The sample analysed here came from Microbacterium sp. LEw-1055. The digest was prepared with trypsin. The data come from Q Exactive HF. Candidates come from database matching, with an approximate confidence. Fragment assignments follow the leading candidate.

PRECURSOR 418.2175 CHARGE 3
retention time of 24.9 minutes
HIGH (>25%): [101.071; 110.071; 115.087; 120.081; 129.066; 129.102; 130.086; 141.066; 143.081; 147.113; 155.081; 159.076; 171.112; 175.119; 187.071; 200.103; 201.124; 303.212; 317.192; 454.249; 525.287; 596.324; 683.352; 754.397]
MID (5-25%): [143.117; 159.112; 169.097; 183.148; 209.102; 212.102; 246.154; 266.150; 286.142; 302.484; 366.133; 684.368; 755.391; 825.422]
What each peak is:
175.12: y1
246.15: y2
317.19: y3
454.25: y4
525.29: y5
596.32: y6
683.35: y7
754.40: y8
825.42: y9
187.07: b2
159.08: a2
200.10: GAA internal
110.07: imm H
Putative peptide: ADLGAAASAAHAAR
Estimated confidence: firm, 99%
Elemental formula: C51H85N19O18
Bonds covered: 10 of 13
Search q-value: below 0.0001
Precursor neutral mass: 1251.631 Da
Order not fixed by the main ion series: A1-D2, L3-A5